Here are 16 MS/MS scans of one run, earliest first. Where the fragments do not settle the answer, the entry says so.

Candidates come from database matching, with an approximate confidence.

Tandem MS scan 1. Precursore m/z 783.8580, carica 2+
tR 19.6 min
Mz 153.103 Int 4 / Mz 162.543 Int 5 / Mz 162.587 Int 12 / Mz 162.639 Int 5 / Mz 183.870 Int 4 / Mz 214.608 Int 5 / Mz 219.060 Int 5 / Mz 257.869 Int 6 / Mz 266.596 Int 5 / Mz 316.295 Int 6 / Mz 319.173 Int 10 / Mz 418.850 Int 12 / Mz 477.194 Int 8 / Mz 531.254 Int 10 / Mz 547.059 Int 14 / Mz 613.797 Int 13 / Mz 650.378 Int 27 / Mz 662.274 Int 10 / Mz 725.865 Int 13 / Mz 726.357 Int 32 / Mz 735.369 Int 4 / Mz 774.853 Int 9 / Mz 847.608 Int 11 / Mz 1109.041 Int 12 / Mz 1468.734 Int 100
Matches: no peptide assigned

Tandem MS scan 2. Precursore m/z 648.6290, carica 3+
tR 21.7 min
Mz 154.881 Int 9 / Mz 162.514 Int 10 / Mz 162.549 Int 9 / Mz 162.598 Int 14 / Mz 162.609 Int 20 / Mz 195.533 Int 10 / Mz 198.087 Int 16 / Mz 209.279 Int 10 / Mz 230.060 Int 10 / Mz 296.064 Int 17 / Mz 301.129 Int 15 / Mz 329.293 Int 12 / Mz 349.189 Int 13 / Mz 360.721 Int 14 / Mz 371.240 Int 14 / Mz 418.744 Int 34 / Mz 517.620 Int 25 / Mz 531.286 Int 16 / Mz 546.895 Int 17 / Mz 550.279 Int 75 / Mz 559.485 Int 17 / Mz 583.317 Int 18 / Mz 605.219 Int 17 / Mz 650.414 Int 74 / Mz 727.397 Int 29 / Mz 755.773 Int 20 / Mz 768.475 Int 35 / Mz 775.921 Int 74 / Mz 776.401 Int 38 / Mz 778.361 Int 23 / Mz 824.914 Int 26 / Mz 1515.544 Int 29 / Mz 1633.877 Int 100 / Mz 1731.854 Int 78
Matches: {"GGT(+79.97)PSASTRNS(+79.97)PTKAPVR": "weak", "GGT(+79.97)PSAS(+79.97)TRNSPTKAPVR": "very weak", "GGT(+79.97)PS(+79.97)ASTRNSPTKAPVR": "very weak", "GGT(+79.97)PSAST(+79.97)RNSPTKAPVR": "very weak"}
The peaks do not settle the modification site.
Explained peaks (top candidate): b3-H3PO4 198.087; b3 296.064; y3 371.240; y15^3+ 550.279; y14-H3PO4^2+ 727.397; y7 768.475; y15-H3PO4^2+ 775.921; y15^2+ 824.914; y16-H3PO4 1731.854

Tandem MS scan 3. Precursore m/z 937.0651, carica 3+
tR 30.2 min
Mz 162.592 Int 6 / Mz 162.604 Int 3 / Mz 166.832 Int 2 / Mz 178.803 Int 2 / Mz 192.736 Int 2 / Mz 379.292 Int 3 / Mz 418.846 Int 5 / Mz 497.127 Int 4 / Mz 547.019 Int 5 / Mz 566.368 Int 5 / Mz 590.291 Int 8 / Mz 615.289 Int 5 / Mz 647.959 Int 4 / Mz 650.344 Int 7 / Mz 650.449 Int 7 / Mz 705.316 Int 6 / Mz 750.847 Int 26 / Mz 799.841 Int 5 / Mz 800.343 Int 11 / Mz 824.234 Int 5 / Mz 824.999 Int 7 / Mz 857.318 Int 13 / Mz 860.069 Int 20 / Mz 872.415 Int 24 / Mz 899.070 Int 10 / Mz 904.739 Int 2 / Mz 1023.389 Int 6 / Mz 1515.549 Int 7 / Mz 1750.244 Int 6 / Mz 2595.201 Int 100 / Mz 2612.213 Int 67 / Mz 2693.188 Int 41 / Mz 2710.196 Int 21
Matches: unidentified

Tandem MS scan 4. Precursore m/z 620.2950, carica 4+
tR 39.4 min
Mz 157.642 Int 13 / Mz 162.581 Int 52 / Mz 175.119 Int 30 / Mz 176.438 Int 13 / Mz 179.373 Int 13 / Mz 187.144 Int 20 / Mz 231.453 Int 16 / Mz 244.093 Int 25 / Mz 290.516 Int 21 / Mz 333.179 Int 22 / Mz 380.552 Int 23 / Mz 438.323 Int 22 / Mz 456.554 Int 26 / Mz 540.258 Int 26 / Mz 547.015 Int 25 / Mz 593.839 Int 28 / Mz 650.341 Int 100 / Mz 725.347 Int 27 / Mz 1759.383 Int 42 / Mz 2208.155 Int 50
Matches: no confident match

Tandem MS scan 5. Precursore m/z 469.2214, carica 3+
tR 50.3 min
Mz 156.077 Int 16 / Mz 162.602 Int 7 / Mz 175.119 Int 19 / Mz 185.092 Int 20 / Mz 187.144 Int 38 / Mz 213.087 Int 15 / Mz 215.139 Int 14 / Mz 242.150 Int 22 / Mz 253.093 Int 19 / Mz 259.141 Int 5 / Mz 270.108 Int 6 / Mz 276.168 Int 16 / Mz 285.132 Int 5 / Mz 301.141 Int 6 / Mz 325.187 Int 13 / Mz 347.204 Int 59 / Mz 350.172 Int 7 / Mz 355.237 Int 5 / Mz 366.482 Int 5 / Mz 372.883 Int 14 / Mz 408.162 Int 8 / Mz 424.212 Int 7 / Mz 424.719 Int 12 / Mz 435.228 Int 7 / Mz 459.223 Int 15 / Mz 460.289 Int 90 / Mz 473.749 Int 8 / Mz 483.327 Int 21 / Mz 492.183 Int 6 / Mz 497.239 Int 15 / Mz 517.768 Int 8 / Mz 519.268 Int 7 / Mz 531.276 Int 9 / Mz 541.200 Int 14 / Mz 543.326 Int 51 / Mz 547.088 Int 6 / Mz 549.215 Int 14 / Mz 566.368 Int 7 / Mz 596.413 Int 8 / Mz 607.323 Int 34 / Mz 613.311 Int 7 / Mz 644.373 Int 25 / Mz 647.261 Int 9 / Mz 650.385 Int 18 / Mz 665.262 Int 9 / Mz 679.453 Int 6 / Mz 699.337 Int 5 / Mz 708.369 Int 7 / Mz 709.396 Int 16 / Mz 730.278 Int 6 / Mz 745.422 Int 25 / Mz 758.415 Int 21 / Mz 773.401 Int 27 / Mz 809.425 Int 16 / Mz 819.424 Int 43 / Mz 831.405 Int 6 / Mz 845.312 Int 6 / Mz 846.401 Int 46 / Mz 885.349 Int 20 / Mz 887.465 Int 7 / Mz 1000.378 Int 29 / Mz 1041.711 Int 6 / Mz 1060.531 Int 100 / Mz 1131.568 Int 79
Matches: not identified
Some peaks fit a peptide that may have been co-isolated: LKGAILTTM(+15.99)LATR, charge 3, m/z 468.95; its peaks: y1 175.119; y2 276.168; y3 347.204; y4 460.289; b5 483.327; b6 596.413; y5 607.323; y6 708.369

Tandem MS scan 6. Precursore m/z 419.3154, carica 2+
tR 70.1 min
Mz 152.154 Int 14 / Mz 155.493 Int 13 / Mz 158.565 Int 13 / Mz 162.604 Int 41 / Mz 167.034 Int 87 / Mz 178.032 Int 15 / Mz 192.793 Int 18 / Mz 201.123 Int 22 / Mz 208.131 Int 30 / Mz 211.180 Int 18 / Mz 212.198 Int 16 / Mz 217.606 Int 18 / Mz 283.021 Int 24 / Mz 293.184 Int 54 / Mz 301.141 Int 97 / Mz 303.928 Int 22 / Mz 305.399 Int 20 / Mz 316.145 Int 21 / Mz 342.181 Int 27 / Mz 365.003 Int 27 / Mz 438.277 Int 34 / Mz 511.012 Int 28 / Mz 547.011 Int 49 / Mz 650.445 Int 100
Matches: none found

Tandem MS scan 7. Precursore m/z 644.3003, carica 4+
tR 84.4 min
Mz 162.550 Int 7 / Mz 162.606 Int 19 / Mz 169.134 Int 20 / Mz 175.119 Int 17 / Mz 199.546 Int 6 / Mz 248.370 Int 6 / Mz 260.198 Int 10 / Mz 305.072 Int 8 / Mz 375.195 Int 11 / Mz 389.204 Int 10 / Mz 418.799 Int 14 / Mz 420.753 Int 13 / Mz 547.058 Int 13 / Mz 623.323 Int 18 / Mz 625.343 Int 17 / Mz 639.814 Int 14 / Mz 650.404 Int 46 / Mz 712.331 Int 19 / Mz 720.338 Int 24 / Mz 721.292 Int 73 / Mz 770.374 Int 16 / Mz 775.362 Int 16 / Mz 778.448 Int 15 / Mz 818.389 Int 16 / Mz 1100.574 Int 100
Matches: {"KPS(+79.97)DNVFAPVENGTEHFHIAER": "strong"}
Explained peaks: y1 175.119; y3 375.195; y5 625.343; y12^2+ 720.338; b6 721.292

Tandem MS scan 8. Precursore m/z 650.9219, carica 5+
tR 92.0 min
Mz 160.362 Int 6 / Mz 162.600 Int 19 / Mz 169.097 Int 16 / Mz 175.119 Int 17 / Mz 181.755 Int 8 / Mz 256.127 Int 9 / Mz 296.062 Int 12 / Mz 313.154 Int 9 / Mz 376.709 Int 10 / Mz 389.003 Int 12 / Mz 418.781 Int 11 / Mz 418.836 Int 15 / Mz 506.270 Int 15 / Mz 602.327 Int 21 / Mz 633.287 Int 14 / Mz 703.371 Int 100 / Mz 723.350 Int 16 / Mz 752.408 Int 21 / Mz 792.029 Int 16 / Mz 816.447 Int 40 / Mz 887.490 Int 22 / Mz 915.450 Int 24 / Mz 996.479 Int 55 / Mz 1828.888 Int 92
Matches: not identified

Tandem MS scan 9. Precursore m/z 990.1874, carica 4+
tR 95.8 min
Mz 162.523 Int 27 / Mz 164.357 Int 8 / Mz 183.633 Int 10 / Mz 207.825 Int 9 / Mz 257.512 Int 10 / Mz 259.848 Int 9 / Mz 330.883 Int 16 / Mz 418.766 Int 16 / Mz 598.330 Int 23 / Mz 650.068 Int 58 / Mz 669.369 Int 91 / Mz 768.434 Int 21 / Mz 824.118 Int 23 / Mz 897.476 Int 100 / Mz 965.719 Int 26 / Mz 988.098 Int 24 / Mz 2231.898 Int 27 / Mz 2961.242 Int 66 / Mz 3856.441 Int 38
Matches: none found

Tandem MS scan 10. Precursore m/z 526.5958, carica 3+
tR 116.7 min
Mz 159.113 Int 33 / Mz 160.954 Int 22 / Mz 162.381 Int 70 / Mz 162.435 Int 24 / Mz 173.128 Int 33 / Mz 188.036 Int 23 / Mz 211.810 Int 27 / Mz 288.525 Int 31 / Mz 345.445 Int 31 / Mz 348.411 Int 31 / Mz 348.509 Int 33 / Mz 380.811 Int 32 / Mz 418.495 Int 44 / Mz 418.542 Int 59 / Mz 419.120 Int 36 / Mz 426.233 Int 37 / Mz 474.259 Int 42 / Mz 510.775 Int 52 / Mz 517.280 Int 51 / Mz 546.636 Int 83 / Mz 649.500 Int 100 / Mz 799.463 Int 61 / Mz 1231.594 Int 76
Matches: unassigned

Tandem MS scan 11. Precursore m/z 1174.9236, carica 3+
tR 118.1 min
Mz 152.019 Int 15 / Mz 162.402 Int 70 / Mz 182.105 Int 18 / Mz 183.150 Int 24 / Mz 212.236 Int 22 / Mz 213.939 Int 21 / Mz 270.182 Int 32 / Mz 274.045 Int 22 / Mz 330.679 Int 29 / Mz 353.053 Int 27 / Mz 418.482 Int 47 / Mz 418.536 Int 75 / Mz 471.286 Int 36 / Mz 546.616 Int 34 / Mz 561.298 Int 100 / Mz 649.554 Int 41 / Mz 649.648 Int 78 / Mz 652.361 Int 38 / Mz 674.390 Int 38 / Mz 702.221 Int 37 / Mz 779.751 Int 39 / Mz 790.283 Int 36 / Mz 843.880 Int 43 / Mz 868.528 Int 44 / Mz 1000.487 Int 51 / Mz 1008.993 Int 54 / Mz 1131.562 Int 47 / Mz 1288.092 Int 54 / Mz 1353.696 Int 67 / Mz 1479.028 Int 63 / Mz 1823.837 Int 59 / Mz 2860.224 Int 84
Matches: unassigned

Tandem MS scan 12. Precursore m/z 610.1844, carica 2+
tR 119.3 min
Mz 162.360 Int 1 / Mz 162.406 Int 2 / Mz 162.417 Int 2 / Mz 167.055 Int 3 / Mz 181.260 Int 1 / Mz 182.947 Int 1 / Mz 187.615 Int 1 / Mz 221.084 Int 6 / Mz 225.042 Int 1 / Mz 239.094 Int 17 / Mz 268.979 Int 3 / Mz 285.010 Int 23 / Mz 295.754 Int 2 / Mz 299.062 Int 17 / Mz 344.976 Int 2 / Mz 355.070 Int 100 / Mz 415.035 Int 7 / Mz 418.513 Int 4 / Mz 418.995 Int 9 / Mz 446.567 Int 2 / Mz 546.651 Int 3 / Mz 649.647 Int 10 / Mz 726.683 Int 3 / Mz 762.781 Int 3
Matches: no peptide assigned

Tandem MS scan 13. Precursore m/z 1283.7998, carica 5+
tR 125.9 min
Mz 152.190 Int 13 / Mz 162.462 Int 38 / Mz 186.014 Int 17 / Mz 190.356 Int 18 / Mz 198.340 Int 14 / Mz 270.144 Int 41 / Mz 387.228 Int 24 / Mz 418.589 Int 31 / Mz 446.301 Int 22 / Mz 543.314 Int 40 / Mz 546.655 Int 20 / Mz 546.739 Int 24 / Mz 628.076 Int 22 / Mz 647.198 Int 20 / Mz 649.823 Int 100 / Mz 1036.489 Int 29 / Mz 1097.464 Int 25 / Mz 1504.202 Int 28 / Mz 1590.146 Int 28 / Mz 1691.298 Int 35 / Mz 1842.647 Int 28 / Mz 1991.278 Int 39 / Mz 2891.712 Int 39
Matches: no reliable match

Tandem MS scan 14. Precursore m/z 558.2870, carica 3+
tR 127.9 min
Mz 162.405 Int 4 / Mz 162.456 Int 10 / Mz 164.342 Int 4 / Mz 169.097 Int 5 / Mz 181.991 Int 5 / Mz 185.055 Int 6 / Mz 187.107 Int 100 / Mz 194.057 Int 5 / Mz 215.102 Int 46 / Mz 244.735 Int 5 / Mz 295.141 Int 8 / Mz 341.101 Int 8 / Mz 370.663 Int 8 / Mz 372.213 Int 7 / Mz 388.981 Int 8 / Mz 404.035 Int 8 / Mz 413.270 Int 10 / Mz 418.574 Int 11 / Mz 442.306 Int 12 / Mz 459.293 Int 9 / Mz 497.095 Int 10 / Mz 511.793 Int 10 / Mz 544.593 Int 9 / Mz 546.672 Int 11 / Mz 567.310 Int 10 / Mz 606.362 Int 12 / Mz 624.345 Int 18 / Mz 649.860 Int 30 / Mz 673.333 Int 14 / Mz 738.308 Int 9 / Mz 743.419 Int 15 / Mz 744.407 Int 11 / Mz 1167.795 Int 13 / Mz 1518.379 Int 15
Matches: no reliable match

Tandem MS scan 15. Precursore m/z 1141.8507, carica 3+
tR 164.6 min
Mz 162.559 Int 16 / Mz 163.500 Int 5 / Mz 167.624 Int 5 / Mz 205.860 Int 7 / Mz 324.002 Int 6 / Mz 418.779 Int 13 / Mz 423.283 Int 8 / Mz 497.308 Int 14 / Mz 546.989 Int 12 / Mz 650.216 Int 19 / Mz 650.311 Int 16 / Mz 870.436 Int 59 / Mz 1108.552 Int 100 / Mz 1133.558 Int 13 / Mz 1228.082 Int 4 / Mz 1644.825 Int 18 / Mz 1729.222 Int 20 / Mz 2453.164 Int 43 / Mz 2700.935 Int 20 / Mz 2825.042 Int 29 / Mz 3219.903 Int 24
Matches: unassigned

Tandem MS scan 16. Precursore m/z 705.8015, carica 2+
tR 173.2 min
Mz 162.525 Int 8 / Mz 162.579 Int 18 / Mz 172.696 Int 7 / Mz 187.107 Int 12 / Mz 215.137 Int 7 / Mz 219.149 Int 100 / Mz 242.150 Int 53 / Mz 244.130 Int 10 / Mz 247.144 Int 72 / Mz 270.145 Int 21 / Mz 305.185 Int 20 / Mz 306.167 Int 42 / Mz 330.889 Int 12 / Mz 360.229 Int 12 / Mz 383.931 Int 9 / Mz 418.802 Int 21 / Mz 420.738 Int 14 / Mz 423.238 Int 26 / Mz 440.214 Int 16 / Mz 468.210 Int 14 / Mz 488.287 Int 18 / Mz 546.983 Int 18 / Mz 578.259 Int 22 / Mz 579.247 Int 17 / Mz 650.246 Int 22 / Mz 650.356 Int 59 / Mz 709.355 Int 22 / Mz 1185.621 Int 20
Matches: {"FVLQLQS(+79.97)ETS(+79.97)V": "very weak", "FVLQLQSET(+79.97)S(+79.97)V": "very weak", "FVLQLQS(+79.97)ET(+79.97)SV": "very weak"}
The peaks do not settle the modification site.
Explained peaks (top candidate): y2-H3PO4 187.107; a2 219.149; b2 247.144; b3 360.229; b4 488.287

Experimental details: The analysed material came from Carassius carassius. The study asks how protein phosphorylation in the brain and liver of the anoxia-tolerant crucian carp changes during anoxia and reoxygenation. Fish were kept 5 days in normoxia, 5 days in anoxia, or 5 days in anoxia followed by 1 day of reoxygenation, and phosphopeptides were quantified label-free. This deposit holds only brain runs. Recorded for this sample: material: brain; extract: phosphopeptides (TiO2 enrichment). Cleavage enzyme: trypsin. Run on Q Exactive.